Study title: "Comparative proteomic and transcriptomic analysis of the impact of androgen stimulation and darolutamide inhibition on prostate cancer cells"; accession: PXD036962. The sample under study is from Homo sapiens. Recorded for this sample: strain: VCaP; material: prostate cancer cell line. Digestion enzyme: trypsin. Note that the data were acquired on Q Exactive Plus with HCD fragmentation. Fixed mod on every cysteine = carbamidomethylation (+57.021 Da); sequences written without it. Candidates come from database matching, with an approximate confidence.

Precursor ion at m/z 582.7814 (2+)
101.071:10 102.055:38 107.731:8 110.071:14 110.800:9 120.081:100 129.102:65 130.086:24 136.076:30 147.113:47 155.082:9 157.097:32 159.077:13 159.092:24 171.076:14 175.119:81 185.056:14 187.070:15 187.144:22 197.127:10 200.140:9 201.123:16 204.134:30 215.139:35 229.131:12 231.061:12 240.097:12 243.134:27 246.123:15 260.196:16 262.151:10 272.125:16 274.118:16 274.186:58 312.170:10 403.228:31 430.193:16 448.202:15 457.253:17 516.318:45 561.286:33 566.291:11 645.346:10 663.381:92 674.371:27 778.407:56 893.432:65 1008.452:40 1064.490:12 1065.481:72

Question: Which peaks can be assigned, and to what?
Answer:
m/z 175.119: y1+ +R
m/z 274.186: y2+ +V
m/z 403.228: y3+ +E
m/z 516.318: y4+ +L
m/z 663.381: y5+ +F
m/z 778.407: y6+ +D
m/z 893.432: y7+ +N[Deamidated]
m/z 1008.452: y8+ +D
m/z 1065.481: y9+ +G
m/z 157.097: b2+ +VG
m/z 272.125: b3+ +D
m/z 129.102: a2+
m/z 215.139: LE-CO internal
m/z 231.061: DN[Deamidated] internal
m/z 243.134: LE internal
m/z 102.055: immonium E
m/z 120.081: immonium F

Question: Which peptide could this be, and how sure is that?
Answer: VGDN[Deamidated]DFLEVR 99%

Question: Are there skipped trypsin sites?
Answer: Missed sites: 0.